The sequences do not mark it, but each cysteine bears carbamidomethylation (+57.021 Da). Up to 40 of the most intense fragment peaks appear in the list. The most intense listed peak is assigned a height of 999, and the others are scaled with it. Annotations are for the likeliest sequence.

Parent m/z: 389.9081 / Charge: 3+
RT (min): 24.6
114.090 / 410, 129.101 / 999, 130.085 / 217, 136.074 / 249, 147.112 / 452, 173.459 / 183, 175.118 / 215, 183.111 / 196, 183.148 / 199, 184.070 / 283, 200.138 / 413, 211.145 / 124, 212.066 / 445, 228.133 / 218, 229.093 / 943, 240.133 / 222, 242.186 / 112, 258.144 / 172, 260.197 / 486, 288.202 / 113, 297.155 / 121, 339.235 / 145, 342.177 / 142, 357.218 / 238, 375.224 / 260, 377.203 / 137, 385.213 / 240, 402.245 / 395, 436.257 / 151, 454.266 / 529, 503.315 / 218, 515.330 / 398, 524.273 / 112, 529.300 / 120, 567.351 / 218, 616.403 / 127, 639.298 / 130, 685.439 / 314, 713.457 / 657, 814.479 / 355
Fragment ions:
- 147.112: y1 +K
- 260.197: y2 +L
- 375.224: y3 +D
- 503.315: y4 +K
- 616.403: y5 +L
- 713.457: y6 +P
- 228.133: b2 +IN
- 342.177: b3 +N
- 129.101: y1-H2O
- 130.085: y1-NH3
- 242.186: y2-H2O
- 357.218: y3-H2O
- 200.138: a2
- 454.266: internal PLKD
- 567.351: internal PLKDL
Rank 1: INNIPLKDLK
Conf.: 99%
Elemental formula: C53H94N14O15
Explained intensity: 45%
Cleavages seen: 8 of 9
From protein: Trk system potassium uptake protein TrkA (trkA, D5RB08)
Protein positions: 394-403
Taxon: Fusobacterium nucleatum
Neutral mass: 1166.702 Da

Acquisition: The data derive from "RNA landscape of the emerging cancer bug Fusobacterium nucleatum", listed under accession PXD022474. Taxon: Fusobacterium nucleatum subsp. nucleatum ATCC 23726. The sample: strain: ATCC 23726. Digestion of the proteins employed trypsin. Instrument: Orbitrap Fusion (fragmentation by HCD).